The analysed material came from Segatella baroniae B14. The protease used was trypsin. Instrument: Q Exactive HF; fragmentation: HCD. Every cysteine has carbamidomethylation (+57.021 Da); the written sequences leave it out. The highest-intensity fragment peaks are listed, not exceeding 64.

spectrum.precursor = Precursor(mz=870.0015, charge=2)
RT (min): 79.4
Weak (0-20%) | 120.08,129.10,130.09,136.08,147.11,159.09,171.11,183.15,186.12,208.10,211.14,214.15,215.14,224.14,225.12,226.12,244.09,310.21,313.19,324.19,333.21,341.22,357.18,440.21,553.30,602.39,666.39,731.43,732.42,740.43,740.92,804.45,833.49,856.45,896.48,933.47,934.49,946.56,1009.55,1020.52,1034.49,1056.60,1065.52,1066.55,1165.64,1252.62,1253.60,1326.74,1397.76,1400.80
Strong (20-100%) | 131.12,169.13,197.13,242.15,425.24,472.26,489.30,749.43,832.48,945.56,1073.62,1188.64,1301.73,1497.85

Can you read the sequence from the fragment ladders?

Neutral precursor mass: 1737.988 Da, from m/z 870.0015 at charge 2+.

y series, C-terminal residue first, counted from water plus a proton (19.018):
y1 147.11: +128.09 = K
y3 333.21: +186.10 = a gap that fits S + V (order open)
y? 489.30: +156.09 = a gap that fits R, or G + V (order open)
y? 602.39: +113.09 = L/I
y? 731.43: +129.04 = E
y? 832.48: +101.05 = T
y? 945.56: +113.08 = L/I
y? 1073.62: +128.06 = Q
y? 1188.64: +115.02 = D
y? 1301.73: +113.09 = L/I
y? 1400.80: +99.07 = V
y? 1497.85: +97.05 = P
Remainder from the last y ion to MH+: 241.15 = a gap that fits L/I + Q (order open)

The b series is read from the N-terminus and starts from a proton (1.007):
b2 242.15: +241.14 = a gap that fits L/I + Q (order open)
b? 666.39: +424.24 = a stretch of undetermined residues

That gives {241.14}PVLDQLTEL{156.09}{186.10}K; these steps do not settle the rest. I and L are not distinguished.

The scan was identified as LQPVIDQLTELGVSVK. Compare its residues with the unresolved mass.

241.14: LQ, 241.143 by calculation
156.09: GV, 156.090 by calculation
186.10: SV, 186.100 by calculation
Peptide mass: 1737.988 Da (calculated).

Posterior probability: 0.99
Annotated peaks:
ion	m/z
y1	147.11
y3	333.21
y5	489.30
y6	602.39
y7	731.43
y8	832.48
y9	945.56
y10	1073.62
y11	1188.64
y12	1301.73
y13	1400.80
y14	1497.85
y14 2+	749.43
b2	242.15
b6	666.39
y1-H2O	129.10
y1-NH3	130.09
y10-NH3	1056.60
y14-H2O 2+	740.43
y14-NH3 2+	740.92
y15-H2O 2+	804.45
b2-H2O	224.14
b2-NH3	225.12
a2	214.15
PV-CO internal	169.13
LG internal	171.11
PV internal	197.13
LT internal	215.14
QP internal	226.12
DQ internal	244.09
PVI internal	310.21
IDQ internal	357.18
PVID internal	425.24
PVIDQ internal	553.30